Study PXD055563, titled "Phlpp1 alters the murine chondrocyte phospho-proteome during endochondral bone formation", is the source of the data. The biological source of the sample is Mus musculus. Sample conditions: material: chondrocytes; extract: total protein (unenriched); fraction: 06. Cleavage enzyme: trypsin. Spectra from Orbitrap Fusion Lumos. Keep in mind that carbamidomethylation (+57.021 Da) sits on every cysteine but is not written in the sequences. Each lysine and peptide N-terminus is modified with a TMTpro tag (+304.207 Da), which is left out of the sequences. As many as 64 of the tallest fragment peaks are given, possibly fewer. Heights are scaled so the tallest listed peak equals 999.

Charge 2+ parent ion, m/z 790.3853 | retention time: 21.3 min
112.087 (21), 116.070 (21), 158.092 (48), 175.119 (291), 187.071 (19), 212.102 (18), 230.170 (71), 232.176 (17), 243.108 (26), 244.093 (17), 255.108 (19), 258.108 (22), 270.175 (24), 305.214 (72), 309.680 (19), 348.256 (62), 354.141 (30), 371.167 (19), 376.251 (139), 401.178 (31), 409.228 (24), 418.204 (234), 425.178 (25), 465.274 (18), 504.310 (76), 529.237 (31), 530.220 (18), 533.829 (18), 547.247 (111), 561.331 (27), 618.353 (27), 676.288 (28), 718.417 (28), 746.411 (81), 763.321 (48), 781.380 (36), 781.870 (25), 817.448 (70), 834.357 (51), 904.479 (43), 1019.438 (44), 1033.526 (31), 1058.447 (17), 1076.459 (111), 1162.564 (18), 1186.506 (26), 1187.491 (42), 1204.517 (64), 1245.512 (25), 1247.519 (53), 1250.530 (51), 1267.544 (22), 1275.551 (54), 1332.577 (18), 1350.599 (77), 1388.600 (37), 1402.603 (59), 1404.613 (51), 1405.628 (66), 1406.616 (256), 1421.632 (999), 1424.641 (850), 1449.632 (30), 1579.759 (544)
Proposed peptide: AQGGQASEEGADR
Conf.: secure
Elemental formula: C56[13C]7H103N19[15N]2O26
Theoretical neutral mass: 1578.7559 Da
Precursor error: +0.1 ppm
Protein: Cell growth-regulating nucleolar protein (Lyar, Q08288)
Protein's organism: Mus musculus
Residues the ladder does not order: G10-D12
Peak annotations: [(175.119, "y1"), (418.204, "y4"), (547.247, "y5"), (676.288, "y6"), (763.321, "y7"), (834.357, "y8"), (1019.438, "y10"), (1076.459, "y11"), (1204.517, "y12"), (376.251, "b1"), (504.310, "b2"), (561.331, "b3"), (618.353, "b4"), (746.411, "b5"), (817.448, "b6"), (904.479, "b7"), (1033.526, "b8"), (1162.564, "b9"), (158.092, "y1-NH3"), (401.178, "y4-NH3"), (529.237, "y5-H2O"), (530.220, "y5-NH3"), (1058.447, "y11-H2O"), (1186.506, "y12-H2O"), (1187.491, "y12-NH3"), (348.256, "a1"), (718.417, "a5"), (781.380, "p-H2O++"), (781.870, "p-NH3++"), (1579.759, "p"), (243.108, "internal QGG"), (244.093, "internal GAD"), (258.108, "internal EGA"), (371.167, "internal QGGQ"), (112.087, "imm(R-NH3)"), (305.214, "tag ion")]